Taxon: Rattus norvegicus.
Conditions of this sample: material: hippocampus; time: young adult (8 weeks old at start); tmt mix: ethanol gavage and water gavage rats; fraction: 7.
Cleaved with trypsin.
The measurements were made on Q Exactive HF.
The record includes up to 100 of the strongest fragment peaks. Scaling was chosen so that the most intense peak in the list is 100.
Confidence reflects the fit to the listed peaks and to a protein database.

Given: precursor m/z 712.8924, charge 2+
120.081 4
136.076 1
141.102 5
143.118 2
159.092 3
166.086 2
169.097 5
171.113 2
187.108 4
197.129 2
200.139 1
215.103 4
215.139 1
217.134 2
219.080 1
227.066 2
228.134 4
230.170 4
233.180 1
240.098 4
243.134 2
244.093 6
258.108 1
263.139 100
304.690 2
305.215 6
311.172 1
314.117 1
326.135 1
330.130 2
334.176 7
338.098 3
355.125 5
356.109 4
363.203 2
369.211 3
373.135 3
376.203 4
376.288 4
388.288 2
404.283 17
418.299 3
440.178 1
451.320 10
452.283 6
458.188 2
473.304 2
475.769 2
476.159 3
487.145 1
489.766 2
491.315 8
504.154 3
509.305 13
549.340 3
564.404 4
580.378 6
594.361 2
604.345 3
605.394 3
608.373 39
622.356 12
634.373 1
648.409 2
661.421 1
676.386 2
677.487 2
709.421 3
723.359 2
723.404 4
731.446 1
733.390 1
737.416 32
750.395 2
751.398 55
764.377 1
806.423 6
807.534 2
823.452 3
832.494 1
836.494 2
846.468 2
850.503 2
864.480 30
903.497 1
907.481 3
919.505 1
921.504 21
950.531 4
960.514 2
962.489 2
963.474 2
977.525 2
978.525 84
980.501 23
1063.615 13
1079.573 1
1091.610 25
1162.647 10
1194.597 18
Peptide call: (tmtpro)-VSMELGGLAPF
Confidence: 0.99
Molecular formula: C59[13C]7H106N12[15N]2O18S; Explained intensity: 61%; Bonds covered: 10 of 10
What each peak is: Imm-F (120.081) | internal AP-CO (141.102) | internal LG-CO (143.118) | y1 (166.086) | internal AP (169.097) | internal LG (171.113) | internal EL-CO (215.139) | internal SM (219.080) | internal LGG (228.134) | internal EL (243.134) | y2 (263.139) | tag ion (305.215) | y3 (334.176) | a1 (376.288) | b1 (404.283) | b2-H2O (473.304) | b2 (491.315) | a3 (594.361) | b3-H2O (604.345) | b3 (622.356) | a4 (723.404) | b4-H2O (733.390) | b4 (751.398) | b5-H2O (846.468) | b5 (864.480) | b6-H2O (903.497) | b6 (921.504) | a7 (950.531) | b7-H2O (960.514) | b7 (978.525) | a8 (1063.615) | b8 (1091.610) | b9 (1162.647)